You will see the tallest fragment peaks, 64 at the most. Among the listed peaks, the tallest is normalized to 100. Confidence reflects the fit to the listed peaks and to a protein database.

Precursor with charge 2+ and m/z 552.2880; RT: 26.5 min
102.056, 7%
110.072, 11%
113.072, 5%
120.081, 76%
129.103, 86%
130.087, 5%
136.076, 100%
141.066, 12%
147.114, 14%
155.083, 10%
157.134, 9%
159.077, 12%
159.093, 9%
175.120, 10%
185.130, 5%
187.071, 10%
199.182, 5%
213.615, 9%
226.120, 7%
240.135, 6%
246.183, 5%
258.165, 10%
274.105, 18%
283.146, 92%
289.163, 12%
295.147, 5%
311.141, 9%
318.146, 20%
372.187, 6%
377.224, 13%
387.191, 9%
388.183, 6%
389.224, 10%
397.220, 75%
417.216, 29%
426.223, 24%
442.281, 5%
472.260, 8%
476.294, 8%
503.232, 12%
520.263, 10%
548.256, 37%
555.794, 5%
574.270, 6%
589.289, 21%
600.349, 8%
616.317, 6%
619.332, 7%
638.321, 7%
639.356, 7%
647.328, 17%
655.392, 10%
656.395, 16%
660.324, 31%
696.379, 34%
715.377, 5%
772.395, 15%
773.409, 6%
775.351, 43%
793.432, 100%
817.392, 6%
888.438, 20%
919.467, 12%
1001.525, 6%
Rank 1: FYPGYVMVK
Confidence in the match: 99%
Calculated mass: 1102.5521 Da
Explained intensity: 61%
Stretches of unproven order: F1-Y2
Ion assignments: 147.114 y(1) | 246.183 y(2) | 377.224 y(3) | 476.294 y(4) | 639.356 y(5) | 696.379 y(6) | 793.432 y(7) | 397.220 y(7)²⁺ | 311.141 b(2) | 129.103 y(1)-H2O | 130.087 y(1)-NH3 | 283.146 a(2) | 155.083 internal PG | 318.146 internal YPG | 417.216 internal PGYV | 548.256 internal PGYVM | 647.328 internal PGYVMV | 120.081 immonium F | 136.076 immonium Y
Probably mixed in: GEKGMADKLSGELLDAYHNR [z=4] - 175.120 y(1) | 187.071 b(2) | 289.163 y(2) | 372.187 b(4) | 426.223 y(3) | 503.232 b(5) | 574.270 b(6) | 589.289 y(4) | 660.324 y(5) | 775.351 y(6) | 817.392 b(8) | 888.438 y(7) | 1001.525 y(8)

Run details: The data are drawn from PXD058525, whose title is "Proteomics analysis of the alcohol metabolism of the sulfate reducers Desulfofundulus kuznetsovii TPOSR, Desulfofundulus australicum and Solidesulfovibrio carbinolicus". Experimental condition: material: cells; genotype: wild type; treatment: electron donor: ethanol; dose: 20 mM; medium: sulfate basal medium with cobalt and vitamin B12; time: mid-exponential phase. Proteolysis was carried out with trypsin. Instrument = Orbitrap Exploris 480; fragmentation = HCD.